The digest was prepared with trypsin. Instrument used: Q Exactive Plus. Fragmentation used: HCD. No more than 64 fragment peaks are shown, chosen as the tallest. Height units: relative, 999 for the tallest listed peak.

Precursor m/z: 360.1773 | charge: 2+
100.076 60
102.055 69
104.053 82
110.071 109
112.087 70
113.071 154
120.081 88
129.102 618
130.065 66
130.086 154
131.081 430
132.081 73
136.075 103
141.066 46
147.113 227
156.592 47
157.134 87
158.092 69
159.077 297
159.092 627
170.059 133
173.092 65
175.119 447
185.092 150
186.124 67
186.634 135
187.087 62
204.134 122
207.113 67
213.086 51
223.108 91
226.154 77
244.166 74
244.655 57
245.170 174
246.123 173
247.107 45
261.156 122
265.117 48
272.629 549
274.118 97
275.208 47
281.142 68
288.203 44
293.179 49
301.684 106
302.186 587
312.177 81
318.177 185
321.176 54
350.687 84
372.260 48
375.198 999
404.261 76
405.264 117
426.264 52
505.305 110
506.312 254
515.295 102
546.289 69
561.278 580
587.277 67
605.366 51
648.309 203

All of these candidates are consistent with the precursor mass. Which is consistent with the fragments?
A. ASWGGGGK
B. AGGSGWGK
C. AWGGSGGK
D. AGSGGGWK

Option A. Matches (b and y ions) = 9 for A, 3 for B, 4 for C and 2 for D.

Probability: 0.99
Fragment ions: y1-H2O at 129.10; y1-NH3 at 130.09; a2 at 131.08; b2-H2O at 141.07; y1 at 147.11; b2 at 159.08; imm W at 159.09; y2-H2O at 186.12; y2 at 204.13; internal-SW-CO at 246.12; y3 at 261.16; y6-NH3 2+ at 272.63; internal-SW at 274.12; y6 2+ at 281.14; y4 at 318.18; y5 at 375.20; y6 at 561.28; y7 at 648.31